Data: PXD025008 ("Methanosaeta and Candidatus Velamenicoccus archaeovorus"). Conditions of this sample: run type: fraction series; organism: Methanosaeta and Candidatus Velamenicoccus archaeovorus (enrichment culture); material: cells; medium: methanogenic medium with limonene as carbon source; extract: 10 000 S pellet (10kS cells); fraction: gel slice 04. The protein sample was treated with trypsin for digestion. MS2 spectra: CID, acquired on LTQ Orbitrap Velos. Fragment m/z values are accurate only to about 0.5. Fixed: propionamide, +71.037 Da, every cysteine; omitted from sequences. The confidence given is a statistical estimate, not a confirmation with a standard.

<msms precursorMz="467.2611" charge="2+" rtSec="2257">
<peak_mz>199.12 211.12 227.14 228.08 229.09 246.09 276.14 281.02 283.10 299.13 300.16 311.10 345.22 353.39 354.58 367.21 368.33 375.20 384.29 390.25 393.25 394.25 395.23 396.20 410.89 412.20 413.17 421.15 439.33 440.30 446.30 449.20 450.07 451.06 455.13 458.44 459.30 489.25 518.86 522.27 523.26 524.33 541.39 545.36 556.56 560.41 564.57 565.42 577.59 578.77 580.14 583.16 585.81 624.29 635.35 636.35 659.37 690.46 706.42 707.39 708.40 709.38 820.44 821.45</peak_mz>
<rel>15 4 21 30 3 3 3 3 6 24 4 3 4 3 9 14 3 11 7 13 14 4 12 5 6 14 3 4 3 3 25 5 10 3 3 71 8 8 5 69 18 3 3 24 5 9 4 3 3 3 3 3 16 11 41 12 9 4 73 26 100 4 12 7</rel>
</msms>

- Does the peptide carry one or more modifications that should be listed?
  None to report.

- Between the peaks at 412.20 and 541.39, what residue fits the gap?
  Gap: 129.19 | Match: glutamate (E) | Residue mass: 129.04

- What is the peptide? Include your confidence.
  INAIEFAR
Probability correct: 99%

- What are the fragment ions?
  - b2-NH3, 211.12
- b2, 228.08
- y2, 246.09
- b3, 299.13
- y3-H2O, 375.20
- a4, 384.29
- y3, 393.25
- b4-NH3, 395.23
- b4-NH3 iso1, 396.20
- b4, 412.20
- b4 iso1, 413.17
- parent-H2O++, 458.44
- y4, 522.27
- b5, 541.39
- y5, 635.35
- y5 iso1, 636.35
- y6, 706.42
- y6 iso1, 707.39
- y7, 820.44
- y7 iso1, 821.45

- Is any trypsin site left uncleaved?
  None.